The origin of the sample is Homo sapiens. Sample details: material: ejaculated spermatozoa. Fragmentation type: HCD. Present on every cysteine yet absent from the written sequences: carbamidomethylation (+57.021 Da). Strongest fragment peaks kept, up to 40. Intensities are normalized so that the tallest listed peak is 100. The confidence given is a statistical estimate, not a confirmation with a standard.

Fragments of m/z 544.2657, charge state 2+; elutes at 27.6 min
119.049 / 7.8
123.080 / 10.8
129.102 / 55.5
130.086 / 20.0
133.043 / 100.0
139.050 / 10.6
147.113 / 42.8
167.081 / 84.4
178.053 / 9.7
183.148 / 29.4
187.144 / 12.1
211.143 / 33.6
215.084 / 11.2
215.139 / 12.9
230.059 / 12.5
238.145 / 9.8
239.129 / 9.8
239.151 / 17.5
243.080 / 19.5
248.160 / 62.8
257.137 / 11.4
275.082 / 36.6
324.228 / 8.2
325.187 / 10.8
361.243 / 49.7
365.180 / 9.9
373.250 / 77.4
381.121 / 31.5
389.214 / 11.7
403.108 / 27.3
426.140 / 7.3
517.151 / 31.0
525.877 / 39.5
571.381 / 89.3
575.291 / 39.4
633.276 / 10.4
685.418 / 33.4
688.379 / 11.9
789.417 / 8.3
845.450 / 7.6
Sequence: (pyro)-QMCNPIITK
Reliability: firm
PTMs: cyclisation to pyroglutamate on the N-terminus | Mass error: -3.1 ppm | Protein match: Heat shock 70 kDa protein 1-like (HSPA1L, P34931) | Species: Homo sapiens | Order not fixed by the main ion series: Q1-M2, P5-I6
Fragment annotation: imm. C(cam) at 133.043, y5 at 571.381, y2 at 248.160, y1-H2O at 129.102, y3 at 361.243, y1 at 147.113, y6 at 685.418, b4 at 517.151, b3 at 403.108, y1-NH3 at 130.086, b2 at 243.080, a2 at 215.084, internal NPI at 325.187, internal PII at 324.228, y7 at 845.450